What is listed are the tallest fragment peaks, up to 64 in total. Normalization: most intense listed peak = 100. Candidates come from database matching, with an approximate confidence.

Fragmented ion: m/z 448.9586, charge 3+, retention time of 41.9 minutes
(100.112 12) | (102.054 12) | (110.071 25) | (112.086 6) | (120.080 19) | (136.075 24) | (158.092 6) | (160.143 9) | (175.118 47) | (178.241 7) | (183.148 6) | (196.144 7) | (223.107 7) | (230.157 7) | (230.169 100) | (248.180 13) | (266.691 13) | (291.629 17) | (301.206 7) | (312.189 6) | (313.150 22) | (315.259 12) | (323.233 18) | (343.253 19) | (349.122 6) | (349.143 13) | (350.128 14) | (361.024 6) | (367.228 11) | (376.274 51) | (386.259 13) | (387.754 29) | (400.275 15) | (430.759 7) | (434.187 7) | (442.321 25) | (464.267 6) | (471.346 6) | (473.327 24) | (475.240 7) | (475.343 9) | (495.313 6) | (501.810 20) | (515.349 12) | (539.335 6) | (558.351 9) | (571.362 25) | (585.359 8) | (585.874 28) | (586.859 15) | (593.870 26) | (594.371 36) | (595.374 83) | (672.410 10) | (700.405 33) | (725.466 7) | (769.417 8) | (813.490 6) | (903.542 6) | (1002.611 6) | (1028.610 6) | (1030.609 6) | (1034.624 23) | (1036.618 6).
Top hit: [TMT6plex]-IVEEIK[TMT6plex]R
Assignment confidence: 50%
Next best: [TMT6plex]-LVEEIK[TMT6plex]R, probability 50%
Measured neutral mass: 1343.854 Da
Identified fragments for the leading candidate:
mz,ion
102.054,immonium E
112.086,immonium R-NH3
158.092,y1-NH3
175.118,y1
230.169,cleaved tag
266.691,y2^2+
315.259,a1
323.233,y3^2+
343.253,b1
387.754,y4^2+
442.321,b2
501.810,y6^2+
515.349,y2-NH3
571.362,b3
585.874,b6^2+
672.410,a4
700.405,b4
813.490,b5
903.542,y5
1002.611,y6

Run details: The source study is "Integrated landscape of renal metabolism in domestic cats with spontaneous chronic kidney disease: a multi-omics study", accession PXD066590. Source organism: Felis catus. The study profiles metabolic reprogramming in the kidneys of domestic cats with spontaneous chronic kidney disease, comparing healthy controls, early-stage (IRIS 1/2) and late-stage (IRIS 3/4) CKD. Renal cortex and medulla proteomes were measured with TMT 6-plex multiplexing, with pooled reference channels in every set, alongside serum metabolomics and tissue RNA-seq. Sample details: material: kidney cortex. enzyme=trypsin. Acquired on Orbitrap Fusion Lumos.